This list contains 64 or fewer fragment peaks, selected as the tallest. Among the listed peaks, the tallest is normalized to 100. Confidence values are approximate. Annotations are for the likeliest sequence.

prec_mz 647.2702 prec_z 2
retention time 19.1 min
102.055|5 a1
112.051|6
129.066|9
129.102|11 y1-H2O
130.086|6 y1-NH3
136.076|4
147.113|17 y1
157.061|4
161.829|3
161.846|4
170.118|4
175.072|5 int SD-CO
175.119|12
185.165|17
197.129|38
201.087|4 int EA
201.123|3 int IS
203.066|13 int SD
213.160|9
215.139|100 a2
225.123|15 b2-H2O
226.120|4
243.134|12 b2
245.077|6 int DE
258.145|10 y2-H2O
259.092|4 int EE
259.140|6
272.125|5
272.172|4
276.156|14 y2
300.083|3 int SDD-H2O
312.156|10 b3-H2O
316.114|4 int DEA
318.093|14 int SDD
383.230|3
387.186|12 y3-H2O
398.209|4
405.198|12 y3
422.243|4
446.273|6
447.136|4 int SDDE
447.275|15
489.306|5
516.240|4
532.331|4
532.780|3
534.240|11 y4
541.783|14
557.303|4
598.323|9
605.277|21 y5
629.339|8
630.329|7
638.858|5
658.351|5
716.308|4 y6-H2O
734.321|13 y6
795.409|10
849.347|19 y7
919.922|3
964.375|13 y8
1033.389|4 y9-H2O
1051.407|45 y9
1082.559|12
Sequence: EISDDEAEEEK 0.99
Modifications: none
Theoretical neutral mass: 1292.5256 Da
Matched intensity: 62%
Bonds covered: 9 of 10
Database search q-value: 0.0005
Further peaks fit a co-eluting peptide: VLSTVHTHSSVK, 2+, precursor 647.86. Ions: b2 213.160, y5 557.303, y6 658.351, y7 795.409, y10 1082.559

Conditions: The study's record names Homo sapiens and Mus musculus. Sample details: material: pancreatic islets. The protein sample was treated with trypsin for digestion. Spectra were recorded on Q Exactive using HCD fragmentation.